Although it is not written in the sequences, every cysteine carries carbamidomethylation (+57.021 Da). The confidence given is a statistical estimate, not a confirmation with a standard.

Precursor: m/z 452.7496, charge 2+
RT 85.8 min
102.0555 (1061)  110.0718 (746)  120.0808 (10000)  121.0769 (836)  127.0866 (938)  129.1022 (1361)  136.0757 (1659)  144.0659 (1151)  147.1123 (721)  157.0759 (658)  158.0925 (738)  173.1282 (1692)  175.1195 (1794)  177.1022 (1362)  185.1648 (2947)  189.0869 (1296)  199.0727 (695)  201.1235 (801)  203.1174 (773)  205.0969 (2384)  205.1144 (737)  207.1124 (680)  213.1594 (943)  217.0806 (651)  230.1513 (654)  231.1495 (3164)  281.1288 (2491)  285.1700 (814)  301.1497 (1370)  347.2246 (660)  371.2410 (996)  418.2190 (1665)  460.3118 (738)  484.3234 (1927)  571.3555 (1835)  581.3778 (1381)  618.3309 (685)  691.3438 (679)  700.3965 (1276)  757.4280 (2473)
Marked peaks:
mz,ion
102.06,imm(E)
120.08,imm(F)
158.09,y1-17
175.12,y1
177.10,a2
185.16,internal-VL-28
189.09,internal-ES-28
199.07,internal-ES-18
205.10,b2
213.16,internal-VL
217.08,internal-ES
484.32,y4
571.36,y5
700.40,y6
Sequence: FGESPVLR
Match probability: 99%
Modifications: none
Theoretical neutral mass: 903.4814 Da
Mass error: +3.6 ppm
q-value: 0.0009
Precursor neutral mass: 903.485 Da
Order not fixed by the main ion series: F1-G2, P5-L7

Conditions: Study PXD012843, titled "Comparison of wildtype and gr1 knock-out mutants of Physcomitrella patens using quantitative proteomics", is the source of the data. Taxonomy: Physcomitrium patens. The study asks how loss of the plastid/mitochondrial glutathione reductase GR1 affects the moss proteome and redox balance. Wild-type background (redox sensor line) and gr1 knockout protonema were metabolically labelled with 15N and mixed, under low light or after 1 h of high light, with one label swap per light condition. Experimental condition: material: protonema; treatment: high light; time: 1 h; mixed genotypes: wild type background (plastid roGFP2 sensor line) and gr1 knockout. Proteolysis was carried out with trypsin. Mass spectrometer Q Exactive, fragmentation HCD.